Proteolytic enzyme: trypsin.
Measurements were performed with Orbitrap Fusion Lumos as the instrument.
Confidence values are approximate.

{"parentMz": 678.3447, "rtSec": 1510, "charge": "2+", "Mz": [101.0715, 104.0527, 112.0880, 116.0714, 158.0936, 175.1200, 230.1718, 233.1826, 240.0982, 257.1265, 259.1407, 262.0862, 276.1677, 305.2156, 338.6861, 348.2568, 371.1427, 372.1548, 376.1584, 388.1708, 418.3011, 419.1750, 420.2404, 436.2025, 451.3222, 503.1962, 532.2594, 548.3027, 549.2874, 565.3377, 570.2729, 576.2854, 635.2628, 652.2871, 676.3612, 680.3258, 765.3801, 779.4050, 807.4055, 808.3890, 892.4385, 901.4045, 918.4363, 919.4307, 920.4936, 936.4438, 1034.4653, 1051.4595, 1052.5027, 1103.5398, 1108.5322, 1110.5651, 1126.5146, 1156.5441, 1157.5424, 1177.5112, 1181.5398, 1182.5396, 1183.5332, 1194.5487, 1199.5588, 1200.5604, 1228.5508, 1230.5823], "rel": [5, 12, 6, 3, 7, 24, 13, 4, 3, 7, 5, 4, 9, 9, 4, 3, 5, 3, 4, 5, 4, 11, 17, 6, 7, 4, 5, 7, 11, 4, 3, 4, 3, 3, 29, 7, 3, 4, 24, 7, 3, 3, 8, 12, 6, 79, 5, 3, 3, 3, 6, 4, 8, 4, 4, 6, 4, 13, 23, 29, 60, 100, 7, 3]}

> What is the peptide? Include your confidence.
1. (tmtpro)-DQQMLC(cam)TR	very high, 99%

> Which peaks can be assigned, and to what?
y7 at 936.4438, b3 at 676.3612, y1 at 175.1200, b4 at 807.4055, b1 at 420.2404, imm. M at 104.0527, y7-NH3 at 919.4307, y3-NH3 at 419.1750, y4 at 549.2874, y2 at 276.1677, cleaved tag at 305.2156, y7-H2O at 918.4363, y6 at 808.3890, y1-NH3 at 158.0936, y5 at 680.3258, b2 at 548.3027, int(QQ) at 257.1265, y3 at 436.2025, imm. R-NH3 at 112.0880, b5 at 920.4936, y2-NH3 at 259.1407, imm. Q at 101.0715, y4-NH3 at 532.2594, a4 at 779.4050, int(C(cam)T) at 262.0862